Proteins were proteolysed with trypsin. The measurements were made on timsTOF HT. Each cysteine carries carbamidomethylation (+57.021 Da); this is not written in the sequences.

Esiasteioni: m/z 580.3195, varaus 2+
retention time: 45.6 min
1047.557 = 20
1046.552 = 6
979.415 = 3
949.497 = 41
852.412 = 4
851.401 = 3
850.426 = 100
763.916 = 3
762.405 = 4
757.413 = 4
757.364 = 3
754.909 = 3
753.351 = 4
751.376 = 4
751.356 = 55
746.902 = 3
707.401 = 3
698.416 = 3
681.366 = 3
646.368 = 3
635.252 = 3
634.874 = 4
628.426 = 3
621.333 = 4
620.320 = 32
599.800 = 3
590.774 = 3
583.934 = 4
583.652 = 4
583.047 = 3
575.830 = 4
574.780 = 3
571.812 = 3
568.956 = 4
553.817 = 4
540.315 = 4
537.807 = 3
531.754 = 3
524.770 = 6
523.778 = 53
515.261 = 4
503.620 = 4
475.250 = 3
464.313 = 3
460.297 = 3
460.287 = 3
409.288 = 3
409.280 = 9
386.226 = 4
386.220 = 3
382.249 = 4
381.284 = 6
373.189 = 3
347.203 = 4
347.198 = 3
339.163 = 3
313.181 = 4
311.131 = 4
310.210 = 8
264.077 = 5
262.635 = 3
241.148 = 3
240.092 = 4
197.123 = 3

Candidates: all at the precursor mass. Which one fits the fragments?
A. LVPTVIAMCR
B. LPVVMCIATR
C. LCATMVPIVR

Result: B, LPVVMCIATR. The counts of b and y ions that match are 4 for A, 12 for B and 2 for C.

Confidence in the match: near certain
Annotated peaks: 347.203 = y3; 460.287 = y4; 620.320 = y5; 751.356 = y6; 850.426 = y7; 949.497 = y8; 475.250 = y8^2; 1046.552 = y9; 523.778 = y9^2; 310.210 = b3; 409.280 = b4; 540.315 = b5; 515.261 = y9-NH3^2; 381.284 = a4; 571.812 = precursor-NH3^2